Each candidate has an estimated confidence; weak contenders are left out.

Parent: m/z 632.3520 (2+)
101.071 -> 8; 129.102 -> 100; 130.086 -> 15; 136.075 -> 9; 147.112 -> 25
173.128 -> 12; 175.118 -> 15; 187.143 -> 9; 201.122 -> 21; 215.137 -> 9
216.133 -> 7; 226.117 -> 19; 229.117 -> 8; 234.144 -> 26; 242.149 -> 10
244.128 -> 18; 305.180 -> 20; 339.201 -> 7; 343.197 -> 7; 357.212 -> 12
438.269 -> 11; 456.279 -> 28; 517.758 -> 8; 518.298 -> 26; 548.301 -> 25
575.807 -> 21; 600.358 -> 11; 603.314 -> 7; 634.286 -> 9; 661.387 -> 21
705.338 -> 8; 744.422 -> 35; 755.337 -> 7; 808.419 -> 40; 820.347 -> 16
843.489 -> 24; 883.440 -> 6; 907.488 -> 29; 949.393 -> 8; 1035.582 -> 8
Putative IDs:
  IDKVM[+15.9949]LGSVASK (confidence 0.99)
Mods: oxidation on M5
Calculated mass: 1262.6904 Da
Intensity explained: 77%
Bond coverage: 9 of 11
Source protein: Universal stress protein (VC_0428, Q9KUT7)
Protein's organism: Vibrio cholerae
Precursor neutral mass: 1262.689 Da
Residues whose order the peaks leave open: G7-V9
Explained peaks:
101.071 -> 8 (?); 129.102 -> 100 (y1-H2O+); 130.086 -> 15 (y1-NH3+); 136.075 -> 9 (?); 147.112 -> 25 (y1+)
173.128 -> 12 (?); 175.118 -> 15 (?); 187.143 -> 9 (?); 201.122 -> 21 (a2+); 215.137 -> 9 (?)
216.133 -> 7 (y2-H2O+); 226.117 -> 19 (?); 229.117 -> 8 (b2+); 234.144 -> 26 (y2+); 242.149 -> 10 (?)
244.128 -> 18 (internal DK); 305.180 -> 20 (y3+); 339.201 -> 7 (b3-H2O+); 343.197 -> 7 (internal DKV); 357.212 -> 12 (b3+)
438.269 -> 11 (b4-H2O+); 456.279 -> 28 (b4+); 517.758 -> 8 (?); 518.298 -> 26 (y10++); 548.301 -> 25 (y6+)
575.807 -> 21 (y11++); 600.358 -> 11 (?); 603.314 -> 7 (b5+); 634.286 -> 9 (?); 661.387 -> 21 (y7+)
705.338 -> 8 (?); 744.422 -> 35 (y8-CH4SO+); 755.337 -> 7 (?); 808.419 -> 40 (y8+); 820.347 -> 16 (?)
843.489 -> 24 (y9-CH4SO+); 883.440 -> 6 (?); 907.488 -> 29 (y9+); 949.393 -> 8 (?); 1035.582 -> 8 (y10+)

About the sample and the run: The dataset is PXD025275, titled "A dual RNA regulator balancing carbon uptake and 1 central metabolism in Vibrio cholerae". Sample: Vibrio cholerae O1 biovar El Tor str. N16961. Sample details: material: cell lysate immunoprecipitate; genotype: wild type with SPA-tagged vcdP over-expression plasmid; treatment: anti-FLAG pull-down; medium: LB; time: mid-log phase. Proteolytic enzyme: trypsin. MS2 spectra: HCD, acquired on Q Exactive Plus.